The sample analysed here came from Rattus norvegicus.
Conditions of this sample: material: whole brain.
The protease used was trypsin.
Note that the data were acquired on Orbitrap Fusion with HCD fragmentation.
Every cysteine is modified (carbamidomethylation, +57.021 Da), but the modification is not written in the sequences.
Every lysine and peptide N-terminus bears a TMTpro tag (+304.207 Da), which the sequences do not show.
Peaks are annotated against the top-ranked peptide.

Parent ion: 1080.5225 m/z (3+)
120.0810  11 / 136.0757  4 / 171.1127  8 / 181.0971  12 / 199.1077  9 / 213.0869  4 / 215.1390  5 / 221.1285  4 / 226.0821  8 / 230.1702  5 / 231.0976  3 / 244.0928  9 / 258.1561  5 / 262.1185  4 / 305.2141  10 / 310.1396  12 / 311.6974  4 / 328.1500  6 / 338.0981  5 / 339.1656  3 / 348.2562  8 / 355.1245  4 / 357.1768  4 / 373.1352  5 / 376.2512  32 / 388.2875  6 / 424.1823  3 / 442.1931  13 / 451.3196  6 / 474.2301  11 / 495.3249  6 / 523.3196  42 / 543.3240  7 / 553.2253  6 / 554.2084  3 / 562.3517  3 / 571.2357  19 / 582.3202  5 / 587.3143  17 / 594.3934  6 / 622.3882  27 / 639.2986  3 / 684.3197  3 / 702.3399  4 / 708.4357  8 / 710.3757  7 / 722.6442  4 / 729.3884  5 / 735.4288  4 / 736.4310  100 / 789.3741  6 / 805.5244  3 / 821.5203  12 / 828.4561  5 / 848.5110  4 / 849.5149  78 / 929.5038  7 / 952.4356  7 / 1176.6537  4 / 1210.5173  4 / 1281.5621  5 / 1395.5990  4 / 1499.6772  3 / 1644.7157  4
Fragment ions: 120.0810 imm. F; 136.0757 imm. Y; 171.1127 int PT-CO; 181.0971 int PT-H2O; 199.1077 int PT; 213.0869 int TE-H2O; 215.1390 int LT; 226.0821 int EN-H2O; 231.0976 int TE; 244.0928 int EN; 258.1561 y2-CH4SO; 262.1185 int FN; 305.2141 whole tag; 310.1396 int PTE-H2O; 328.1500 int PTE; 339.1656 int NEL-H2O; 348.2562 a1; 355.1245 int ENE-H2O; 357.1768 int NEL; 373.1352 int ENE; 376.2512 b1; 442.1931 int PTEN; 474.2301 y4-CH4SO; 495.3249 a2; 523.3196 b2; 571.2357 int PTENE; 587.3143 y5-CH4SO; 594.3934 a3; 622.3882 b3; 684.3197 int PTENEL; 702.3399 y6-CH4SO; 708.4357 a4; 736.4310 b4; 789.3741 y7-CH4SO; 821.5203 a5; 849.5149 b5; 952.4356 y8-CH4SO; 1176.6537 b8; 1210.5173 y10-CH4SO; 1281.5621 y11-CH4SO; 1395.5990 y12-CH4SO
Matches:
- AFVNLPTENELTFNAEEYSDISEM[+15.9949]R [high]
Modified residues: oxidation on M24; Molecular formula: C135[13C]7H216N32[15N]2O50S; Precursor mass error: +4.8 ppm; Explained intensity: 84%; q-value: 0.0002; Organism: Rattus norvegicus; Observed mass: 3238.546 Da; Order taken from the database: P6-E8, N9-R25